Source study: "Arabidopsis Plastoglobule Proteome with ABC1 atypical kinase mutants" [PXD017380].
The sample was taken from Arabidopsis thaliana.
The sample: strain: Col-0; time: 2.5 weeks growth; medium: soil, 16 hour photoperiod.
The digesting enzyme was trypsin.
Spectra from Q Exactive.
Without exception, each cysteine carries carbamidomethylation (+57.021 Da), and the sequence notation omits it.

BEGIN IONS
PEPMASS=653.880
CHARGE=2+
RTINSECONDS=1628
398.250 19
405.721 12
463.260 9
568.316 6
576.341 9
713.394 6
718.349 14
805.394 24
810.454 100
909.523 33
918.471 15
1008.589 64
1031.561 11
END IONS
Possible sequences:
1. NAIVVPHIASASK, high
Matched intensity: 78%
Backbone bonds with an ion: 6 of 12
Precursor neutral mass: 1305.745 Da
Residues whose order the peaks leave open: N1-I3, A9-K13
Fragment ions:
463.260 → y5
576.341 → y6
713.394 → y7
810.454 → y8
405.721 → y8++
909.523 → y9
1008.589 → y10
398.250 → b4